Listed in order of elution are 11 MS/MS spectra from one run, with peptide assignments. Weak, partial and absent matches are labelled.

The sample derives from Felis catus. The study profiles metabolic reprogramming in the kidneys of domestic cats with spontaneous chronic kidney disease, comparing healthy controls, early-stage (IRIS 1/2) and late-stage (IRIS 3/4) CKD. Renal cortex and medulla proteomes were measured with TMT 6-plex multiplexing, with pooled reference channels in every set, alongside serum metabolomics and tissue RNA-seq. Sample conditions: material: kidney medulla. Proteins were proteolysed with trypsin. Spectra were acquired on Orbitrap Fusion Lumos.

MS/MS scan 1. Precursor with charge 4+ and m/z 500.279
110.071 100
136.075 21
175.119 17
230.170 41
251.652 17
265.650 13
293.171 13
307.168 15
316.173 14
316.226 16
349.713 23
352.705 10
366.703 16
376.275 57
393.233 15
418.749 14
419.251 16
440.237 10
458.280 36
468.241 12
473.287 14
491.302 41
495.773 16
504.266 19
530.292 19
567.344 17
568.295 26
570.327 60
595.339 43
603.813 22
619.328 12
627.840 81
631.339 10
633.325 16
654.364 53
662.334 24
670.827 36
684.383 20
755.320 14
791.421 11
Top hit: [TMT6plex]-YHTIN[Deamidated]GHNAEVRK[TMT6plex] (confidence 98%)
Labelled peaks:
110.071 100 H immonium
136.075 21 Y immonium
175.119 17 ?
230.170 41 intact tag
251.652 17 ?
265.650 13 b(2)²⁺
293.171 13 ?
307.168 15 b(3)-H2O²⁺
316.173 14 b(3)²⁺
316.226 16 y(3)²⁺
349.713 23 ?
352.705 10 ?
366.703 16 ?
376.275 57 y(1)
393.233 15 b(1)
418.749 14 ?
419.251 16 ?
440.237 10 ?
458.280 36 ?
468.241 12 ?
473.287 14 y(6)²⁺
491.302 41 ?
495.773 16 parent-H2O⁴⁺
504.266 19 ?
530.292 19 b(2)
567.344 17 ?
568.295 26 ?
570.327 60 y(8)²⁺
595.339 43 ?
603.813 22 ?
619.328 12 y(9)-NH3²⁺
627.840 81 y(9)²⁺
631.339 10 b(3)
633.325 16 ?
654.364 53 ?
662.334 24 ?
670.827 36 ?
684.383 20 y(10)²⁺
755.320 14 ?
791.421 11 ?

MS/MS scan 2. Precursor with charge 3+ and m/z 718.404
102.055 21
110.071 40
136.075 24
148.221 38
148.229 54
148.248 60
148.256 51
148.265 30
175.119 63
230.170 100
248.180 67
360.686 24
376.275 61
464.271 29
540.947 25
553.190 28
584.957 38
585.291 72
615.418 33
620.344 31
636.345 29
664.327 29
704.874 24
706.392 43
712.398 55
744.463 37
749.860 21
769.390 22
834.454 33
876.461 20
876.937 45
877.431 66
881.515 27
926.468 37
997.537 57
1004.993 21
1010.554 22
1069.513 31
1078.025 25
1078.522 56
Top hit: [TMT6plex]-TLREQGVEEHETLLLR isolated at M+1 (confidence 90%)
Labelled peaks:
102.055 21 E immonium
110.071 40 H immonium
136.075 24 ?
148.221 38 ?
148.229 54 ?
148.248 60 ?
148.256 51 ?
148.265 30 ?
175.119 63 y(1)
230.170 100 intact tag
248.180 67 ?
360.686 24 ?
376.275 61 ?
464.271 29 ?
540.947 25 ?
553.190 28 ?
584.957 38 ?
585.291 72 ?
615.418 33 y(5)
620.344 31 ?
636.345 29 b(9)²⁺
664.327 29 ?
704.874 24 b(10)²⁺
706.392 43 ?
712.398 55 parent-NH3³⁺
744.463 37 y(6)
749.860 21 ?
769.390 22 b(11)²⁺
834.454 33 ?
876.461 20 b(13)²⁺
876.937 45 ?
877.431 66 ?
881.515 27 y(7)
926.468 37 ?
997.537 57 ?
1004.993 21 ?
1010.554 22 y(8)
1069.513 31 ?
1078.025 25 ?
1078.522 56 ?

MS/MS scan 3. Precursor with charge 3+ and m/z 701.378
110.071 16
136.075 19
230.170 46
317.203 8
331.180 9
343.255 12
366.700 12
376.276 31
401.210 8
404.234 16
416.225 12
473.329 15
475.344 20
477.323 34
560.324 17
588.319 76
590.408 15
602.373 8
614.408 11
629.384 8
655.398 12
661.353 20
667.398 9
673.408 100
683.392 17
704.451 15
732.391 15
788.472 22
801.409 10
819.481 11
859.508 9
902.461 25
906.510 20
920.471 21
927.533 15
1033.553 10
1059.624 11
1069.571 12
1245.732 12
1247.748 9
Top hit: [TMT6plex]-MATQASTLYSN[Deamidated]NITK[TMT6plex] (confidence 95%)
Labelled peaks:
110.071 16 ?
136.075 19 Y immonium
230.170 46 intact tag
317.203 8 ?
331.180 9 ?
343.255 12 ?
366.700 12 ?
376.276 31 y(1)
401.210 8 ?
404.234 16 ?
416.225 12 ?
473.329 15 ?
475.344 20 ?
477.323 34 y(2)
560.324 17 ?
588.319 76 ?
590.408 15 y(3)
602.373 8 ?
614.408 11 ?
629.384 8 ?
655.398 12 ?
661.353 20 b(4)
667.398 9 ?
673.408 100 ?
683.392 17 ?
704.451 15 y(4)
732.391 15 b(5)
788.472 22 ?
801.409 10 b(6)-H2O
819.481 11 y(5)
859.508 9 ?
902.461 25 b(7)-H2O
906.510 20 y(6)
920.471 21 b(7)
927.533 15 ?
1033.553 10 b(8)
1059.624 11 ?
1069.571 12 y(7)
1245.732 12 ?
1247.748 9 ?

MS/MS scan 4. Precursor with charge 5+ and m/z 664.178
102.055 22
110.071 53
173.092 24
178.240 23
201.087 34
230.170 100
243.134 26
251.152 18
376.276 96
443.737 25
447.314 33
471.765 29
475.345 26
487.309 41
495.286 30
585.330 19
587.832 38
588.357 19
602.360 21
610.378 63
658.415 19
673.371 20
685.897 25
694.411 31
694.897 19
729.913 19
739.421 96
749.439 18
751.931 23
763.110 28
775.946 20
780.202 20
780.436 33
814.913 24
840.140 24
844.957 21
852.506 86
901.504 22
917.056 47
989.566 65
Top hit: EALEK[TMT6plex]TEK[TMT6plex]QLETIDQLHLEYAK[TMT6plex] (confidence 99%)
Labelled peaks:
102.055 22 a(1)
110.071 53 H immonium
173.092 24 a(2)
178.240 23 ?
201.087 34 b(2)
230.170 100 intact tag
243.134 26 internal LE
251.152 18 internal LH
376.276 96 y(1)
443.737 25 ?
447.314 33 y(2)
471.765 29 ?
475.345 26 ?
487.309 41 internal EK[TMT6plex]
495.286 30 y(6)²⁺
585.330 19 ?
587.832 38 ?
588.357 19 internal EK[TMT6plex]T
602.360 21 ?
610.378 63 y(3)
658.415 19 ?
673.371 20 y(9)²⁺
685.897 25 b(8)-NH3²⁺
694.411 31 b(8)²⁺
694.897 19 ?
729.913 19 y(10)²⁺
739.421 96 y(4)
749.439 18 b(9)-H2O²⁺
751.931 23 ?
763.110 28 y(15)³⁺
775.946 20 ?
780.202 20 ?
780.436 33 y(11)²⁺
814.913 24 ?
840.140 24 ?
844.957 21 y(12)²⁺
852.506 86 y(5)
901.504 22 ?
917.056 47 ?
989.566 65 y(6)

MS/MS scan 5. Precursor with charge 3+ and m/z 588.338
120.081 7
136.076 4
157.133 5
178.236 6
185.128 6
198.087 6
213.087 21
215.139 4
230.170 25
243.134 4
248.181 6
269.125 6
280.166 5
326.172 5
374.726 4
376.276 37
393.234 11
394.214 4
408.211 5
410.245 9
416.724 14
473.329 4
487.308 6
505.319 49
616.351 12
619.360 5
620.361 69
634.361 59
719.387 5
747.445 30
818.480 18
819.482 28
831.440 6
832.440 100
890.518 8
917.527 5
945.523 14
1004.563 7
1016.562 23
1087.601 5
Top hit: [TMT6plex]-YINPDLALEEK[TMT6plex] (confidence 99%)
Labelled peaks:
120.081 7 ?
136.076 4 Y immonium
157.133 5 internal LA-CO
178.236 6 ?
185.128 6 internal LA
198.087 6 ?
213.087 21 internal PD
215.139 4 internal LE-CO
230.170 25 intact tag
243.134 4 internal LE
248.181 6 ?
269.125 6 ?
280.166 5 ?
326.172 5 internal PDL
374.726 4 ?
376.276 37 y(1)
393.234 11 b(1)
394.214 4 ?
408.211 5 ?
410.245 9 ?
416.724 14 ?
473.329 4 ?
487.308 6 y(2)-H2O
505.319 49 y(2)
616.351 12 y(3)-H2O
619.360 5 ?
620.361 69 b(3)
634.361 59 y(3)
719.387 5 ?
747.445 30 y(4)
818.480 18 y(5)
819.482 28 ?
831.440 6 ?
832.440 100 b(5)
890.518 8 ?
917.527 5 a(6)
945.523 14 b(6)
1004.563 7 ?
1016.562 23 b(7)
1087.601 5 ?

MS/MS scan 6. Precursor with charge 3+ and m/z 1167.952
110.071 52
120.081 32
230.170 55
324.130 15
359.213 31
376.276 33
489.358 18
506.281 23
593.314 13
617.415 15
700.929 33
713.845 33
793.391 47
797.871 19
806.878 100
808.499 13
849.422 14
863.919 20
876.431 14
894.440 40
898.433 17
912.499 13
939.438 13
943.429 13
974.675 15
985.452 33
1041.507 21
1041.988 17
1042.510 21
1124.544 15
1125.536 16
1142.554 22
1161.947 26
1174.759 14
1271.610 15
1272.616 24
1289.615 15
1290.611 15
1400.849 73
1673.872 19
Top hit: [TMT6plex]-EFSAETFTFHADLC[Carbamidomethyl]TLPEAEK[TMT6plex]QIK[TMT6plex] isolated at M+2 (confidence 99%)
Labelled peaks:
110.071 52 H immonium
120.081 32 F immonium
230.170 55 intact tag
324.130 15 internal HAD
359.213 31 b(1)
376.276 33 y(1)
489.358 18 y(2)
506.281 23 b(2)
593.314 13 b(3)
617.415 15 y(3)
700.929 33 y(8)²⁺
713.845 33 b(10)²⁺
793.391 47 b(5)
797.871 19 b(12)-H2O²⁺
806.878 100 b(12)²⁺
808.499 13 ?
849.422 14 ?
863.919 20 ?
876.431 14 b(6)-H2O
894.440 40 b(6)
898.433 17 ?
912.499 13 internal PEAEK[TMT6plex]Q
939.438 13 ?
943.429 13 b(14)²⁺
974.675 15 y(4)
985.452 33 ?
1041.507 21 b(7)
1041.988 17 ?
1042.510 21 b(7) iso1
1124.544 15 b(8)-H2O
1125.536 16 ?
1142.554 22 b(8)
1161.947 26 ?
1174.759 14 y(6)
1271.610 15 b(9)-H2O
1272.616 24 b(9)-H2O iso1
1289.615 15 b(9)
1290.611 15 b(9) iso1
1400.849 73 y(8)
1673.872 19 ?

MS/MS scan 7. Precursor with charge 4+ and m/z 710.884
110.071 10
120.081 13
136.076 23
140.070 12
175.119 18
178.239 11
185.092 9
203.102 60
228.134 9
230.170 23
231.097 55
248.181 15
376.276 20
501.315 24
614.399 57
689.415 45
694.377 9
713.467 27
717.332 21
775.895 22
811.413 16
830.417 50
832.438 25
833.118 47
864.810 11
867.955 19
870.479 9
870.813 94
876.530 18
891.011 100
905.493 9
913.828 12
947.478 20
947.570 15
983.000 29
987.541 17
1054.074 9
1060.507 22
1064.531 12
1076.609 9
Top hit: TEISFRPNDPK[TMT6plex]SYEAYVLNIVR (confidence 99%)
Labelled peaks:
110.071 10 ?
120.081 13 F immonium
136.076 23 Y immonium
140.070 12 ?
175.119 18 y(1)
178.239 11 ?
185.092 9 ?
203.102 60 a(2)
228.134 9 internal LN
230.170 23 intact tag
231.097 55 b(2)
248.181 15 ?
376.276 20 ?
501.315 24 y(4)
614.399 57 y(5)
689.415 45 ?
694.377 9 ?
713.467 27 y(6)
717.332 21 ?
775.895 22 ?
811.413 16 ?
830.417 50 ?
832.438 25 ?
833.118 47 y(19)³⁺
864.810 11 ?
867.955 19 ?
870.479 9 ?
870.813 94 y(20)³⁺
876.530 18 y(7)
891.011 100 y(13)²⁺
905.493 9 internal PK[TMT6plex]SYEA
913.828 12 y(21)³⁺
947.478 20 b(14)²⁺
947.570 15 y(8)
983.000 29 b(15)²⁺
987.541 17 ?
1054.074 9 y(16)²⁺
1060.507 22 b(9)
1064.531 12 b(16)²⁺
1076.609 9 y(9)

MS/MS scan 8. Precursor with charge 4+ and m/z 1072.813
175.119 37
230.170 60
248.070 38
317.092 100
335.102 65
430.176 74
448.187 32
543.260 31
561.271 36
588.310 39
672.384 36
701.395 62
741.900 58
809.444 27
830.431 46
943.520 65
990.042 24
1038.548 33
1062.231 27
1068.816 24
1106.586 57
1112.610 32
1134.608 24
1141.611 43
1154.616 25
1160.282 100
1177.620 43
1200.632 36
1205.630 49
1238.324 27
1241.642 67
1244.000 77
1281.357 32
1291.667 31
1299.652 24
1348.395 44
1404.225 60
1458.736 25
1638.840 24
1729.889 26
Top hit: C[Carbamidomethyl]SSILLHGK[TMT6plex]EQPLDEELK[TMT6plex]DAFQNAYLELGGLGER (confidence 90%)
Labelled peaks:
175.119 37 y(1)
230.170 60 intact tag
248.070 38 b(2)
317.092 100 b(3)-H2O
335.102 65 b(3)
430.176 74 b(4)-H2O
448.187 32 b(4)
543.260 31 b(5)-H2O
561.271 36 b(5)
588.310 39 y(6)
672.384 36 internal GK[TMT6plex]EQ
701.395 62 y(7)
741.900 58 b(11)²⁺
809.444 27 ?
830.431 46 y(8)
943.520 65 y(9)
990.042 24 ?
1038.548 33 ?
1062.231 27 ?
1068.816 24 ?
1106.586 57 y(10)
1112.610 32 ?
1134.608 24 ?
1141.611 43 ?
1154.616 25 ?
1160.282 100 ?
1177.620 43 y(11)
1200.632 36 ?
1205.630 49 y(28)³⁺
1238.324 27 ?
1241.642 67 ?
1244.000 77 ?
1281.357 32 ?
1291.667 31 y(12)
1299.652 24 ?
1348.395 44 ?
1404.225 60 ?
1458.736 25 y(24)-H2O²⁺
1638.840 24 ?
1729.889 26 b(26)²⁺

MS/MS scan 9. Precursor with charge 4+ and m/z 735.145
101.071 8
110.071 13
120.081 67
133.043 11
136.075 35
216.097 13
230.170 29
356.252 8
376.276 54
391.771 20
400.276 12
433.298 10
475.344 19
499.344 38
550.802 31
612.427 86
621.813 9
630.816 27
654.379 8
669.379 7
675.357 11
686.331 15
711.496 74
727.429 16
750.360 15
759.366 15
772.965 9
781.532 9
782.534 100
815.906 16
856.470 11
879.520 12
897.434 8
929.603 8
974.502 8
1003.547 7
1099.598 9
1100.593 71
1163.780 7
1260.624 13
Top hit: [TMT6plex]-GLVLVAFSQYLQQ[Deamidated]C[Carbamidomethyl]PFEDHVK[TMT6plex] (confidence 50%); alternatively [TMT6plex]-GLVLVAFSQYLQ[Deamidated]QC[Carbamidomethyl]PFEDHVK[TMT6plex] (confidence 45%)
Too few site-determining ions to place the modification firmly.
Labelled peaks for the first candidate:
101.071 8 Q immonium
110.071 13 H immonium
120.081 67 F immonium
133.043 11 C(cam) immonium
136.075 35 Y immonium
216.097 13 internal SQ
230.170 29 intact tag
356.252 8 ?
376.276 54 y(1)
391.771 20 ?
400.276 12 b(2)
433.298 10 ?
475.344 19 y(2)
499.344 38 b(3)
550.802 31 y(7)²⁺
612.427 86 b(4)
621.813 9 y(8)-H2O²⁺
630.816 27 y(8)²⁺
654.379 8 ?
669.379 7 ?
675.357 11 ?
686.331 15 y(9)-H2O²⁺
711.496 74 b(5)
727.429 16 y(4)
750.360 15 y(10)-H2O²⁺
759.366 15 y(10)²⁺
772.965 9 ?
781.532 9 ?
782.534 100 b(6)
815.906 16 y(11)²⁺
856.470 11 y(5)
879.520 12 ?
897.434 8 y(12)²⁺
929.603 8 b(7)
974.502 8 ?
1003.547 7 y(6)
1099.598 9 ?
1100.593 71 y(7)
1163.780 7 ?
1260.624 13 y(8)

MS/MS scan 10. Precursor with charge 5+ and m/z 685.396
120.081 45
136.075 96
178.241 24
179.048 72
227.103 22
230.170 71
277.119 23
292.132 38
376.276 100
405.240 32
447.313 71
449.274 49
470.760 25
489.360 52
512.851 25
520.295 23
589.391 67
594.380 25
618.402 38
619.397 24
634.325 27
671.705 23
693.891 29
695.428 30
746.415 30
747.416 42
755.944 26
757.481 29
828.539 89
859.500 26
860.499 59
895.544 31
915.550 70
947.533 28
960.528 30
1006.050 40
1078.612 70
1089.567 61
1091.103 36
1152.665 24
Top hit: [TMT6plex]-LHITDMVLPHLPGLEDLGIQATPLELK[TMT6plex] isolated at M+1 (confidence 90%)
Labelled peaks:
120.081 45 ?
136.075 96 ?
178.241 24 ?
179.048 72 ?
227.103 22 ?
230.170 71 intact tag
277.119 23 ?
292.132 38 ?
376.276 100 y(1)
405.240 32 b(5)²⁺
447.313 71 ?
449.274 49 ?
470.760 25 b(6)²⁺
489.360 52 y(2)
512.851 25 ?
520.295 23 b(7)²⁺
589.391 67 ?
594.380 25 ?
618.402 38 y(3)
619.397 24 ?
634.325 27 ?
671.705 23 ?
693.891 29 b(10)²⁺
695.428 30 ?
746.415 30 ?
747.416 42 ?
755.944 26 ?
757.481 29 ?
828.539 89 y(5)
859.500 26 ?
860.499 59 ?
895.544 31 ?
915.550 70 ?
947.533 28 ?
960.528 30 ?
1006.050 40 b(16)²⁺
1078.612 70 y(18)-NH3²⁺
1089.567 61 ?
1091.103 36 b(18)²⁺
1152.665 24 b(8)

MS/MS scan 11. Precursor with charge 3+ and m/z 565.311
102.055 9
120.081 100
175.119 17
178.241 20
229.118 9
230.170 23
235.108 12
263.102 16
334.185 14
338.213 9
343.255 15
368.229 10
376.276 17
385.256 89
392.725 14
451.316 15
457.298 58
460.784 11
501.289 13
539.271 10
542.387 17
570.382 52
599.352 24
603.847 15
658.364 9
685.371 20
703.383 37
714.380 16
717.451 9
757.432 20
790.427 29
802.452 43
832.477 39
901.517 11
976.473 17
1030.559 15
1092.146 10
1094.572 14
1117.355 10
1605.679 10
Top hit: [TMT6plex]-LNIFDFDVDPLR isolated at M+1 (confidence 99%)
Labelled peaks:
102.055 9 ?
120.081 100 F immonium
175.119 17 y(1)
178.241 20 ?
229.118 9 ?
230.170 23 intact tag
235.108 12 internal FD-CO
263.102 16 internal FD
334.185 14 ?
338.213 9 ?
343.255 15 b(1)
368.229 10 y(3)-NH3
376.276 17 ?
385.256 89 y(3)
392.725 14 ?
451.316 15 ?
457.298 58 b(2)
460.784 11 ?
501.289 13 ?
539.271 10 ?
542.387 17 a(3)
570.382 52 b(3)
599.352 24 y(5)
603.847 15 ?
658.364 9 ?
685.371 20 ?
703.383 37 ?
714.380 16 y(6)
717.451 9 b(4)
757.432 20 ?
790.427 29 ?
802.452 43 ?
832.477 39 b(5)
901.517 11 ?
976.473 17 y(8)
1030.559 15 ?
1092.146 10 ?
1094.572 14 b(7)
1117.355 10 ?
1605.679 10 ?